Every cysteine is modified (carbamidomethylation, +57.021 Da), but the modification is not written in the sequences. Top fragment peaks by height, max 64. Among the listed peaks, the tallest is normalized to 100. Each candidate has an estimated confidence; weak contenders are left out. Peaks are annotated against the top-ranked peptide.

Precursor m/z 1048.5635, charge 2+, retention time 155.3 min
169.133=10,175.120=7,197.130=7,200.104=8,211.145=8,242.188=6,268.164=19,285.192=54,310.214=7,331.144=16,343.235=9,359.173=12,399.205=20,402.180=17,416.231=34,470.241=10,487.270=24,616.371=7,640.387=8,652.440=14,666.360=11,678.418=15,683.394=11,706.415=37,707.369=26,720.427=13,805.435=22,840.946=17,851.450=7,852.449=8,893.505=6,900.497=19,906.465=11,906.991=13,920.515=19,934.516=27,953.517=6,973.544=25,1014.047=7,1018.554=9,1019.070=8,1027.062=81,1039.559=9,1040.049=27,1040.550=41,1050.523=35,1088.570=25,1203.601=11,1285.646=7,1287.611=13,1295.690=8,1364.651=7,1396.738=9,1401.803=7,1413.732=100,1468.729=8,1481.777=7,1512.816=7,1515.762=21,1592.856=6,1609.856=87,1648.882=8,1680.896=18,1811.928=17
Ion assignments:
616.371  y6
973.544  y9 +SNR
1088.570  y10 +D
1203.601  y11 +D
1413.732  y13 +PL
707.369  y13++
1512.816  y14 +V
1609.856  y15 +P
805.435  y15++
1680.896  y16 +A
840.946  y16++
1811.928  y17 +M
906.465  y17++
285.192  b2 +[Carbamyl]-LK
416.231  b3 +M
487.270  b4 +A
683.394  b6 +PV
343.235  y3-H2O
1592.856  y15-NH3
268.164  b2-NH3
399.205  b3-NH3
470.241  b4-NH3
666.360  b6-NH3
1039.559  precursor-H2O++
1040.049  precursor-NH3++
169.133  PV-CO internal
197.130  PV internal
211.145  PL internal
310.214  VPL internal
1040.550  precursor-NH3++ isotope
Interpretation: [Carbamyl]-LKMAPVPLDDSNRPASLTK
P(correct): 0.99
Chemical formula: C90H154N26O29S | Theoretical neutral mass: 2095.1096 Da | Intensity explained: 58%

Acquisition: The sample was prepared from Homo sapiens. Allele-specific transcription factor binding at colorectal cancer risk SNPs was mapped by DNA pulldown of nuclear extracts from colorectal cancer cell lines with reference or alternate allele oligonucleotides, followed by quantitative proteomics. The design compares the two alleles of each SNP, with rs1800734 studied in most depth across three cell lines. Experimental condition: strain: LoVo. Protease for the digest: trypsin. How were the ions fragmented? By HCD.